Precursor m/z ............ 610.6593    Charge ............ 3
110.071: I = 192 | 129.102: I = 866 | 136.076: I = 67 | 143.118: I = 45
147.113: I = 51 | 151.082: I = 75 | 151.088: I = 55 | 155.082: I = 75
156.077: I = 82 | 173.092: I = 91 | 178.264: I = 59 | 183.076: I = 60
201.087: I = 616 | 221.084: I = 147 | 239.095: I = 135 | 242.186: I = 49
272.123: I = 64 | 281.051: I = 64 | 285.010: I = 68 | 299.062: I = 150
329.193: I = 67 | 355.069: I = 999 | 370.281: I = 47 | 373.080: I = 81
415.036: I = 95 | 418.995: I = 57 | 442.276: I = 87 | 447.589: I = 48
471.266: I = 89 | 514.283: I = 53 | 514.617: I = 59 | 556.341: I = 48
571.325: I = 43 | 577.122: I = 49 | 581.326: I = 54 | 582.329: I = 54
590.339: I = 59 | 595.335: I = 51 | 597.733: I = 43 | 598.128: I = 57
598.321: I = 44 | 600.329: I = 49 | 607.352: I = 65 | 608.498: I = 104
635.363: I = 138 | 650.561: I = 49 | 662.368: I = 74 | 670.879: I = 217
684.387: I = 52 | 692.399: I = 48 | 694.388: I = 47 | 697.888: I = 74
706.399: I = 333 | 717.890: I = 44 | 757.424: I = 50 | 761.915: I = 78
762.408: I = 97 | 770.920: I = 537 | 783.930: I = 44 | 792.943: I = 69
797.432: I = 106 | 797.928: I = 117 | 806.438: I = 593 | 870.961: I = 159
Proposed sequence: KLKGEKKDDVQAAEAEA
Est. probability: 99%
Modified residues: none; Precursor mass error: +1.6 ppm; Matched intensity: 40%; Bond coverage: 9 of 16; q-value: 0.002; From protein: Neuromodulin (GAP43, P17677); Protein positions: 50-66; Protein's organism: Homo sapiens; Order taken from the database: K1-L2, G4-E5, K6-Q11
Marked peaks: 242.19 [b2 +KL], 370.28 [b3 +K], 556.34 [b5 +GE], 635.36 [b11 2+], 670.88 [b12 2+ +A], 706.40 [b13 2+ +A], 770.92 [b14 2+ +E], 806.44 [b15 2+ +A], 870.96 [b16 2+ +E], 201.09 [y2-H2O], 272.12 [y3-H2O], 662.37 [b12-NH3 2+], 697.89 [b13-NH3 2+], 761.92 [b14-H2O 2+], 762.41 [b14-NH3 2+], 797.43 [b15-H2O 2+], 797.93 [b15-NH3 2+]

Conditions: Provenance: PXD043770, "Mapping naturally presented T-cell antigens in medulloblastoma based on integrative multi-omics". Sample origin: Homo sapiens. Experimental condition: material: brain tumor tissue; clinical group: medulloblastoma; extract: HLA class II immunoprecipitation (Tü39 and L243). These are peptides measured without any protease digest. For these measurements the instrument was Orbitrap Fusion Lumos and fragmentation was done by HCD.